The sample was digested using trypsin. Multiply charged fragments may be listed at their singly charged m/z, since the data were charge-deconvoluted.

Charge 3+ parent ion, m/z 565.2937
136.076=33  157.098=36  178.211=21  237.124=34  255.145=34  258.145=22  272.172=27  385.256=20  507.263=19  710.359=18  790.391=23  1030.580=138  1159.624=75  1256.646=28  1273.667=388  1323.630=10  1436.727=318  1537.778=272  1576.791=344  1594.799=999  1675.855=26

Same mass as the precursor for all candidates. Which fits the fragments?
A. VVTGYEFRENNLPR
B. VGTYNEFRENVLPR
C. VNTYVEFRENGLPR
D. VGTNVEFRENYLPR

Answer: B
The number of matched b and y ions is 3 for A, 10 for B, 3 for C and 7 for D.

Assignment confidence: almost certain
Annotation: 272.172 (y2), 385.256 (y3), 1030.580 (y8), 1159.624 (y9), 1273.667 (y10), 1436.727 (y11), 1537.778 (y12), 1594.799 (y13), 157.098 (b2), 258.145 (b3), 255.145 (y2-NH3), 1256.646 (y10-NH3), 710.359 (y11-NH3++), 1576.791 (y13-H2O), 136.076 (immonium Y)